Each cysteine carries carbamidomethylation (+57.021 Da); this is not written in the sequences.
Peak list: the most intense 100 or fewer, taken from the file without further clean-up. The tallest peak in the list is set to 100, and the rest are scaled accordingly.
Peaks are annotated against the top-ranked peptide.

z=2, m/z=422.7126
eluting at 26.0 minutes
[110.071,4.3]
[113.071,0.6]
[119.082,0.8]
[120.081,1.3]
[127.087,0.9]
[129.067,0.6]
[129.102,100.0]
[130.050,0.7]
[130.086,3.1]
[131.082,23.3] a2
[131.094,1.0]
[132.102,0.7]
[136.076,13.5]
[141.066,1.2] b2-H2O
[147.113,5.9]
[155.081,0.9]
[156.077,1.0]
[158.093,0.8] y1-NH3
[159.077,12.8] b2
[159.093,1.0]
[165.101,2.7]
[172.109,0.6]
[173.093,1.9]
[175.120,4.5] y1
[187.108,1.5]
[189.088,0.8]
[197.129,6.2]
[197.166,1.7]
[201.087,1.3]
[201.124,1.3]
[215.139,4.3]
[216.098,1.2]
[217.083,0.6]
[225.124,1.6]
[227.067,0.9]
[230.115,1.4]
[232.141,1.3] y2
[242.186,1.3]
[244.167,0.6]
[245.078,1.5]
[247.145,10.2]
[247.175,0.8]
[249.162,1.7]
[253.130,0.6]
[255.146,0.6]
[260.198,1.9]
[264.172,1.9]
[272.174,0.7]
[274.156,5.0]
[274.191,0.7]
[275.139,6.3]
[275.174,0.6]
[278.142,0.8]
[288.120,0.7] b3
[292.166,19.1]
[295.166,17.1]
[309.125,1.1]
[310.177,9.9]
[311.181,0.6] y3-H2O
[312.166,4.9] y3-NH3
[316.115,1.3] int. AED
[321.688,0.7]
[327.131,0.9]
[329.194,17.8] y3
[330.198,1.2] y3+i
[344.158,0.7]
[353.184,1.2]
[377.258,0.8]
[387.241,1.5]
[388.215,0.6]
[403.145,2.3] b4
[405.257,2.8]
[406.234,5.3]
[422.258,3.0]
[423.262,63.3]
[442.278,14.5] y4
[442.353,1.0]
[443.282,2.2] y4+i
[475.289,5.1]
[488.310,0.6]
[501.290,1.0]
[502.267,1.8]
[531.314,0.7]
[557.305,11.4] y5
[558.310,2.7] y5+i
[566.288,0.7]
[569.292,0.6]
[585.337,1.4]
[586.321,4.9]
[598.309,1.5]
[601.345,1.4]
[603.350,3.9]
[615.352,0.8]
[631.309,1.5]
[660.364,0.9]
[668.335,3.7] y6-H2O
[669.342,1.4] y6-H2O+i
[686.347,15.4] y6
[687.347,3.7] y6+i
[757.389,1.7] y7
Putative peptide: SAEDIPGR
Probability: 0.99
Next best: none
PTMs: none
Chemical formula: C34H57N11O14
Calculated mass: 843.4086 Da
Share of listed intensity explained: 27%
Backbone bonds with an ion: 7 of 7
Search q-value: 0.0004
Protein match: allantoinase (zgc:103559, A0AB13ABT0)
Location: 273-280
Protein's organism: Danio rerio
Neutral mass: 843.411 Da
Order not shown by the fragments: none

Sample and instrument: Sample organism: Danio rerio. Recorded for this sample: material: gut; genotype: wild type. The peptides come from proteins digested with trypsin. Instrument used: Orbitrap Exploris 480. Fragmentation used: HCD.